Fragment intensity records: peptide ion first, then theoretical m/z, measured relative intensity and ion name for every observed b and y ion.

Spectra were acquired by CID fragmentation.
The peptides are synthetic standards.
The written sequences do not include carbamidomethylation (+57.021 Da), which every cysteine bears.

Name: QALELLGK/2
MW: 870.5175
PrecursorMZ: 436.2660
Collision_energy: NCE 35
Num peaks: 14
147.113 4 y1
200.103 9 b2
204.134 100 y2
313.187 5 b3
317.218 88 y3
336.718 24 y6++
430.302 100 y4
442.230 1 b4
555.314 2 b5
559.345 48 y5
668.398 3 b6
672.429 27 y6
725.419 3 b7
743.466 2 y7

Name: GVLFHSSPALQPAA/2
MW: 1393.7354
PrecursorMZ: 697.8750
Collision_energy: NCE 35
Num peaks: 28
258.145 32 y3
270.181 1 b3
386.203 12 y4
413.216 1 b8++
417.250 1 b4
499.287 3 y5
505.277 2 b10++
554.309 3 b5
563.288 7 y11++
569.306 8 b11++
570.325 5 y6
617.833 25 b12++
619.830 4 y12++
641.341 4 b6
653.351 94 b13++
667.377 21 y7
669.364 11 y13++
728.373 11 b7
754.409 1 y8
825.425 1 b8
841.441 1 y9
896.462 7 b9
978.500 2 y10
1009.547 36 b10
1125.569 1 y11
1137.605 100 b11
1234.658 1 b12
1238.653 1 y12

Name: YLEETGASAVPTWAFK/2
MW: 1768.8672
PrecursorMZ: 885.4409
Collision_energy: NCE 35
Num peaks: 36
277.155 1 b2
294.181 1 y2
365.218 3 y3
406.197 2 b3
460.255 1 y8++
503.771 1 y9++
535.240 3 b4
539.290 1 y10++
551.298 3 y4
567.801 1 y11++
618.325 3 y12++
636.288 3 b5
652.345 1 y5
682.846 1 y13++
693.309 2 b6
747.367 5 y14++
749.398 100 y6
764.346 9 b7
803.909 1 y15++
848.466 36 y7
851.378 11 b8
919.504 29 y8
922.415 14 b9
1006.536 29 y9
1021.484 46 b10
1077.573 8 y10
1118.536 1 b11
1134.594 21 y11
1219.584 2 b12
1235.642 12 y12
1364.684 6 y13
1405.663 5 b13
1476.701 4 b14
1493.727 2 y14
1606.811 1 y15
1623.769 3 b15

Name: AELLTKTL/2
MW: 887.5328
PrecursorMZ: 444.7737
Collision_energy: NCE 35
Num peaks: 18
132.102 5 y1
201.087 55 b2
233.150 39 y2
288.192 1 y5++
314.171 39 b3
328.703 1 b6++
344.734 16 y6++
361.245 16 y3
379.226 10 b7++
409.255 3 y7++
427.255 47 b4
462.292 53 y4
528.303 19 b5
575.376 64 y5
656.398 37 b6
688.460 100 y6
757.445 37 b7
817.503 1 y7

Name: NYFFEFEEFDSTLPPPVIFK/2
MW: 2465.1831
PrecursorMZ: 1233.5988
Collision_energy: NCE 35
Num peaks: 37
407.265 8 y3
425.182 1 b3
506.334 1 y4
549.832 1 y10++
572.250 2 b4
603.386 3 y5
607.345 1 y11++
680.879 1 y12++
700.439 8 y6
701.293 4 b5
745.401 1 y13++
797.492 100 y7
848.361 1 b6
883.456 1 y15++
910.576 11 y8
947.977 1 y16++
977.404 2 b7
1011.624 3 y9
1021.511 1 y17++
1095.046 1 y18++
1098.656 10 y10
1106.447 3 b8
1176.577 1 y19++
1213.683 8 y11
1253.515 2 b9
1360.751 7 y12
1368.542 5 b10
1455.574 3 b11
1489.794 7 y13
1556.622 4 b12
1618.836 5 y14
1669.706 25 b13
1765.905 4 y15
1766.758 5 b14
1863.811 1 b15
1894.947 2 y16
1960.864 1 b16

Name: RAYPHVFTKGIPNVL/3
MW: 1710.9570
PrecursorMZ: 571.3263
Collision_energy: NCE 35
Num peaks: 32
196.108 1 b3++
228.146 3 b2
231.170 6 y2
244.634 2 b4++
313.164 86 b5++
345.213 5 y3
362.698 58 b6++
391.209 10 b3
436.232 19 b7++
442.266 71 y4
486.756 18 b8++
488.262 16 b4
494.795 42 y9++
544.329 7 y10++
550.804 23 b9++
555.350 12 y5
579.314 17 b10++
612.372 4 y6
625.320 36 b5
635.856 100 b11++
661.385 1 y12++
684.383 11 b12++
724.389 12 b6
740.466 6 y7
741.404 99 b13++
778.435 1 y14++
790.938 59 b14++
841.514 10 y8
871.457 6 b7
972.505 7 b8
988.583 42 y9
1087.651 10 y10

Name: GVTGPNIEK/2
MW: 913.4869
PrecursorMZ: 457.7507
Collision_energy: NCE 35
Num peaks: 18
147.113 2 y1
157.097 12 b2
252.145 1 y4++
258.145 12 b3
276.155 4 y2
300.671 1 y5++
315.166 4 b4
379.706 100 y7++
389.239 1 y3
412.219 1 b5
429.240 1 y8++
503.282 1 y4
526.262 1 b6
600.335 19 y5
639.346 3 b7
657.357 28 y6
758.404 62 y7
768.389 5 b8

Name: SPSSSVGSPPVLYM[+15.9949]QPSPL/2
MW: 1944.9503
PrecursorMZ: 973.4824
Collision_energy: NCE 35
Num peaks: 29
272.124 1 b3
316.187 1 y3
359.156 1 b4
413.239 6 y4
446.188 1 b5
541.298 4 y5
545.257 8 b6
602.278 2 b7
688.333 8 y6
689.310 38 b8
786.363 2 b9
851.397 17 y7
883.416 2 b10
964.481 36 y8
982.484 8 b11
1063.549 1 y9
1095.568 13 b12
1160.602 3 y10
1257.655 100 y11
1258.631 54 b13
1344.687 4 y12
1401.708 18 y13
1405.667 5 b14
1500.777 2 y14
1533.725 9 b15
1587.809 1 y15
1630.778 1 b16
1674.841 1 y16
1717.810 7 b17

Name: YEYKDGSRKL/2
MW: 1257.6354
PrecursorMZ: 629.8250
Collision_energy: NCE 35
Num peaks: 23
260.197 2 y2
293.113 23 b2
350.153 1 b5++
402.240 5 y7++
416.298 2 y3
422.180 1 b7++
456.177 8 b3
483.772 100 y8++
500.230 1 b8++
503.330 2 y4
548.293 7 y9++
560.352 53 y5
564.278 55 b9++
584.271 3 b4
675.378 57 y6
699.298 19 b5
756.320 1 b6
803.473 19 y7
843.352 1 b7
966.537 18 y8
999.453 4 b8
1095.579 1 y9
1127.548 1 b9

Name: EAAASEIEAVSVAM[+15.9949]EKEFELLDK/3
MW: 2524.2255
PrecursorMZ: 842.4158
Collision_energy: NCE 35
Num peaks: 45
262.140 1 y2
272.124 1 b3
309.179 1 y5++
343.161 1 b4
375.224 1 y3
430.193 1 b5
447.234 1 y7++
488.308 1 y4
511.282 1 y8++
559.236 1 b6
575.803 1 y9++
617.350 1 y5
649.321 5 y10++
672.320 2 b7
684.839 4 y11++
734.374 5 y12++
764.419 2 y6
777.890 24 y13++
801.362 1 b8
827.424 13 y14++
862.942 15 y15++
872.400 1 b9
881.414 1 b17++
893.461 1 y7
927.464 46 y16++
971.468 1 b10
984.006 59 y17++
1021.556 1 y8
1048.527 46 y18++
1058.500 1 b11
1076.012 1 b20++
1092.043 100 y19++
1127.562 21 y20++
1132.554 1 b21++
1150.599 1 y9
1157.568 1 b12
1163.080 19 y21++
1198.599 1 y22++
1228.606 1 b13
1297.634 1 y10
1368.672 1 y11
1467.740 1 y12
1504.684 1 b15
1554.772 1 y13
1853.920 1 y16

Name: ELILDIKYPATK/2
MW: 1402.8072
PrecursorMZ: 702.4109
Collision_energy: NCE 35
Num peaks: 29
243.134 21 b2
248.160 9 y2
319.198 3 y3
354.208 1 y6++
356.218 23 b3
410.750 9 y7++
413.258 1 b7++
416.250 60 y4
468.263 9 y8++
469.302 5 b4
524.805 41 y9++
543.316 2 b9++
578.834 2 b10++
579.314 78 y5
581.348 82 y10++
584.329 32 b5
629.358 2 b11++
637.890 17 y11++
707.409 21 y6
820.493 73 y7
825.508 6 b7
935.520 100 y8
988.571 38 b8
1048.604 80 y9
1085.624 1 b9
1156.661 11 b10
1161.688 18 y10
1257.709 11 b11
1274.772 1 y11

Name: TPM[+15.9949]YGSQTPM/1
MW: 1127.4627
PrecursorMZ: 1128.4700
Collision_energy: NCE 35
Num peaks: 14
346.143 1 b3
348.159 1 y3
476.217 1 y4
509.206 8 b4
563.249 1 y5
566.228 7 b5
620.271 7 y6
653.260 7 b6
781.319 32 b7
783.334 17 y7
882.366 100 b8
930.370 15 y8
979.419 3 b9
1027.422 4 y9

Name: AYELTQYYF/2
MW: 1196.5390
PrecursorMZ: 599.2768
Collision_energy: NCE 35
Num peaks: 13
235.108 9 b2
329.150 23 y2
364.150 13 b3
477.234 65 b4
492.213 68 y3
578.282 60 b5
620.271 54 y4
706.341 76 b6
721.319 55 y5
834.403 6 y6
869.404 36 b7
963.446 4 y7
1032.467 100 b8

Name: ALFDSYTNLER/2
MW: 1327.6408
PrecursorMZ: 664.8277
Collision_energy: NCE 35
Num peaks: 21
185.128 1 b2
304.162 29 y2
332.197 17 b3
398.203 1 y6++
417.246 25 y3
441.719 2 y7++
447.224 25 b4
499.233 3 y8++
531.289 51 y4
534.256 27 b5
632.336 100 y5
697.319 28 b6
795.400 71 y6
798.367 19 b7
882.432 82 y7
912.410 7 b8
997.458 95 y8
1025.494 21 b9
1144.527 81 y9
1154.536 17 b10
1257.611 1 y10